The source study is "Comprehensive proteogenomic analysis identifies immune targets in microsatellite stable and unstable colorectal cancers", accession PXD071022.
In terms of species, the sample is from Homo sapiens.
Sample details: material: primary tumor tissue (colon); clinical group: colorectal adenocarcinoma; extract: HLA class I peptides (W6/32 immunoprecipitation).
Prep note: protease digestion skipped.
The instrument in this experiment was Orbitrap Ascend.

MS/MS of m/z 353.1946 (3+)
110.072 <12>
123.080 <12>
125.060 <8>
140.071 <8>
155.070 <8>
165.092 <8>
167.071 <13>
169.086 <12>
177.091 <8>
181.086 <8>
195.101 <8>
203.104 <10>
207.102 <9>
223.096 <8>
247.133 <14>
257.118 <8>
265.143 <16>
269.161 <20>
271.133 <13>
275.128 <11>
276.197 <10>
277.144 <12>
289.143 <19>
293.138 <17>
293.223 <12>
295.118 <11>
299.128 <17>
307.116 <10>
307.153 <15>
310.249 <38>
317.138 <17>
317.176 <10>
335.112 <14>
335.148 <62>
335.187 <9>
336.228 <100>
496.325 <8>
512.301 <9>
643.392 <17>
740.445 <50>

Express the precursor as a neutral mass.
Computed: 1056.562 Da. Method: (m/z − 1.00728) × 3.

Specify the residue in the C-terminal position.
L/I, that is, leucine or isoleucine.

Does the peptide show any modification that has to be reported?
None.

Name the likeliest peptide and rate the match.
TESPFKVHL [confident]

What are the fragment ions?
H immonium	110.072
a2	203.104
y2	269.161
y4	496.325
y5	643.392
y6	740.445

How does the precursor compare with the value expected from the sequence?
The m/z should be 353.1941 in theory, so the error is +1.5 ppm.